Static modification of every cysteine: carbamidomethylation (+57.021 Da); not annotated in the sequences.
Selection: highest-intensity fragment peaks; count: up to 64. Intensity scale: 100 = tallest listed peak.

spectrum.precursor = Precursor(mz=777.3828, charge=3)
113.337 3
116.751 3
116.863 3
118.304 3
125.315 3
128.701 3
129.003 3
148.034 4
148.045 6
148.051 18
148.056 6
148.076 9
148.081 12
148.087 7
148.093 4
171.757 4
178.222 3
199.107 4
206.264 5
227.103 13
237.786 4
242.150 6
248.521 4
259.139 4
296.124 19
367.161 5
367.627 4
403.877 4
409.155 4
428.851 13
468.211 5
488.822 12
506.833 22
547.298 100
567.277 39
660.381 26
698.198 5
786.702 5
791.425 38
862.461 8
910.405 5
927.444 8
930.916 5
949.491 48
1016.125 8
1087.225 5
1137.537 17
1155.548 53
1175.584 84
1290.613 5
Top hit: QLENVLDDLDPESAMLPAGFR
Probability: 90%
Calculated mass: 2329.1260 Da
Species: Homo sapiens
Neutral mass: 2329.127 Da
Order taken from the database: Q1-L2, E3-D8, P11-E12, P17-R21
Peak labels:
| m/z | ion |
|---|---|
| 199.11 | int. PE-CO |
| 227.10 | int. PE |
| 242.15 | b2 |
| 468.21 | b4-NH3 |
| 547.30 | y5 |
| 567.28 | b5-NH3 |
| 660.38 | y6 |
| 791.43 | y7 |
| 862.46 | y8 |
| 910.41 | b8-NH3 |
| 927.44 | b8 |
| 949.49 | y9 |
| 1137.54 | b10-H2O |
| 1155.55 | b10 |
| 1175.58 | y11 |
| 1290.61 | y12 |

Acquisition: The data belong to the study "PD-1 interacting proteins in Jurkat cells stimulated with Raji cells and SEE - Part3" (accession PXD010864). Organism(s): Homo sapiens. Experimental condition: strain: Jurkat T cells with Raji B cells; material: cell lysate; extract: Strep-Tactin affinity purification of PD-1 complexes. Protease used: trypsin. Measured on Orbitrap Fusion Lumos. Fragments with a clear isotope pattern were recalculated as singly charged ions.